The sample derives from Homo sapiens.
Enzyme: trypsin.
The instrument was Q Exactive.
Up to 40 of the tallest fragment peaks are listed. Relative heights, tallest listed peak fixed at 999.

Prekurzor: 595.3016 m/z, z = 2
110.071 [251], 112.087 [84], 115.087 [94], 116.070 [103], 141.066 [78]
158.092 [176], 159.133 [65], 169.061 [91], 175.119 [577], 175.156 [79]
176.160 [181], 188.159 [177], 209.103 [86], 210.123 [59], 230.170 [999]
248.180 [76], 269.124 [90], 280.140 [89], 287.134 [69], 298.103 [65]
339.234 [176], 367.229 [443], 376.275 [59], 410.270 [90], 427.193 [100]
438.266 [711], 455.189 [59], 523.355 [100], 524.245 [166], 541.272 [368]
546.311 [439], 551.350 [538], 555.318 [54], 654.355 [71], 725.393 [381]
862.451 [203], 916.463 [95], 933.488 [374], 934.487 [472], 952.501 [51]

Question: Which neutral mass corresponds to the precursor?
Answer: Taking the proton mass 1.00728 off the m/z and then multiplying by 2 gives 1188.589 Da.

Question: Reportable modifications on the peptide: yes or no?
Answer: Yes, record a TMT 6/10/11-plex tag on the N-terminus and phosphorylation on S5.

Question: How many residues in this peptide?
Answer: 8 amino acid residues.

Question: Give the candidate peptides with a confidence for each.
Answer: (tmt)-HAIPS(ph)AER
Conf.: 99%
Next best: none in contention

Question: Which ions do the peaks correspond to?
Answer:
y1 175.119
b1 367.229
b2 438.266
b3 551.350
y1-NH3 158.092
y2-NH3 287.134
y5-H3PO4 541.272
y6-H3PO4 654.355
y7-H3PO4 725.393
a1 339.234
a2 410.270
a3 523.355
p-H3PO4^2 546.311
H immonium 110.071
R-NH3 immonium 112.087
intact tag 230.170

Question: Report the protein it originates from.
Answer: La-related protein 4B (LARP4B, Q92615), residues 420 to 427.

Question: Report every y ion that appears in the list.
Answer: y1.

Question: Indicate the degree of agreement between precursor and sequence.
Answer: Calculated m/z: 595.3000; error: +2.6 ppm.